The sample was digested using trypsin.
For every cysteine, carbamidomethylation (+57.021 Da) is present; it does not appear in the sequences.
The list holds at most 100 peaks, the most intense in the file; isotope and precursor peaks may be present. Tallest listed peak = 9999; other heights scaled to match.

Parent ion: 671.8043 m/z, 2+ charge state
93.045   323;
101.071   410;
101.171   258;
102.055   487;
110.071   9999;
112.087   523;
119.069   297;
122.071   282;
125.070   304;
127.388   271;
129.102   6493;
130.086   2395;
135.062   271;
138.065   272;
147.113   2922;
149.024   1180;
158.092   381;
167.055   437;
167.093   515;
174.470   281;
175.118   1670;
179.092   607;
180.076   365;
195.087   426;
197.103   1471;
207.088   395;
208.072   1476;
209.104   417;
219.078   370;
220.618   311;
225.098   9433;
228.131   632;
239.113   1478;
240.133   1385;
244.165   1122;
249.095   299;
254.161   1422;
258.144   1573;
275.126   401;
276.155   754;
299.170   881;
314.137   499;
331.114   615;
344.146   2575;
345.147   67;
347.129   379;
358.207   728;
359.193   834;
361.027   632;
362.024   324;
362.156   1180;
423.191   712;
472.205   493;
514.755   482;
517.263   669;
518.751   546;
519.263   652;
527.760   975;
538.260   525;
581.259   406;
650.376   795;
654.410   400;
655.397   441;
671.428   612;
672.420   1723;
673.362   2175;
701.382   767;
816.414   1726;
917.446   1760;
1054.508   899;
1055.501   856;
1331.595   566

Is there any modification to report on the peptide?
Yes, oxidation on M10.

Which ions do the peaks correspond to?
y1 = 147.113 | y2 = 276.155 | y3 = 423.191 | y5 = 581.259 | b2 = 225.098 | b3 = 362.156 | y1-H2O = 129.102 | y1-NH3 = 130.086 | y2-H2O = 258.144 | y3-CH4SO = 359.193 | y5-CH4SO = 517.263 | y7-CH4SO = 701.382 | y8-CH4SO = 816.414 | y10-CH4SO = 1054.508 | b2-H2O = 207.088 | b3-H2O = 344.146 | a2 = 197.103 | int(AM[Oxidation]) = 219.078 | int(HT) = 239.113 | int(HH) = 275.126 | imm(E) = 102.055 | imm(H) = 110.071 | b3-H2O M+1 = 345.147

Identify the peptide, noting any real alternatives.
SHHTDAISAM[Oxidation]EK - confident

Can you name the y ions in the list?
y1, y2, y3 and y5.

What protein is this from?
1-acylglycerol-3-phosphate O-acyltransferase (A0A3Q0KB97), residues 142 to 153.